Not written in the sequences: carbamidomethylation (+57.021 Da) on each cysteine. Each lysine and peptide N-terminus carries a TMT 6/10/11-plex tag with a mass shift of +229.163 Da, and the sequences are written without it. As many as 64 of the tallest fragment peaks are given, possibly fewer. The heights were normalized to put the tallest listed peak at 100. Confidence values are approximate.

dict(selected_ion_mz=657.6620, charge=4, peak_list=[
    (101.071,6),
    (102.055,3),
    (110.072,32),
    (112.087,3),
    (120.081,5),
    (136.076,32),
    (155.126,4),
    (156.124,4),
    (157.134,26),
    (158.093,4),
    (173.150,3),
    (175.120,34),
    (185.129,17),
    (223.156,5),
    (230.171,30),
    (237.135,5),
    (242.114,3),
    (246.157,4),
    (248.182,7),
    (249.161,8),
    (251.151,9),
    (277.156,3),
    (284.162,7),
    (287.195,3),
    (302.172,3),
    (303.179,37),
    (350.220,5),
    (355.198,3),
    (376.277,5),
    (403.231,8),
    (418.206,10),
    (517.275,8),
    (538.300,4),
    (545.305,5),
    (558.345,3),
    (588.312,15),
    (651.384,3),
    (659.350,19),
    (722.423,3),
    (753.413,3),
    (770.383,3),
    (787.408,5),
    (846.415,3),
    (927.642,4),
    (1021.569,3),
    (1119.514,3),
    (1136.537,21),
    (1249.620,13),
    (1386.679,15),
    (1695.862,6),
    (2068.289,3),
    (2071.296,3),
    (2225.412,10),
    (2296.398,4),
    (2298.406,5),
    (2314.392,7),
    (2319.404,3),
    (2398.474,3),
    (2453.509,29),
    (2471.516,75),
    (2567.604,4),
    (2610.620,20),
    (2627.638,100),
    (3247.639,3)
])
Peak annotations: 175.120 y1+ +R | 403.231 y3+ +LD | 287.195 b1+ +G | 927.642 b5+ | 2225.412 b12+ | 2453.509 b14+ +LD | 158.093 y1-NH3+ | 2627.638 prec+ | 102.055 immonium E | 112.087 immonium R-NH3 | 230.171 tag ion
Candidate sequences:
  GLGLKPEKLEKDLDR	90%
Chemical formula: C107[13C]16H211N25[15N]4O32
Calculated mass: 2626.6193 Da
Precursor mass error: -0.2 ppm
Explained intensity: 31%
Bonds covered: 4 of 14
Source protein: Lysophosphatidylcholine acyltransferase 1 (LPCAT1, Q8NF37)
Residues: 340-354
Protein's organism: Homo sapiens
Precursor neutral mass: 2626.619 Da
Residues the ladder does not order: L2-K5, P6-D12, L13-D14

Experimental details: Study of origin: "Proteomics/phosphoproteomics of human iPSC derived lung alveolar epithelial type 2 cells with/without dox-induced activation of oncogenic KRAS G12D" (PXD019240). The sample is from Homo sapiens. Conditions of this sample: strain: iPSC line with NKX2-1 GFP and SFTPC tdTomato reporters; material: iPSC-derived alveolar epithelial type 2 cells; genotype: doxycycline-inducible KRAS G12D in AAVS1; extract: whole proteome; tmt mix: doxycycline vs vehicle. The protease here was trypsin. Spectrometer: Q Exactive HF-X. Fragment peaks have been charge-reduced to 1+ wherever their charge could be determined.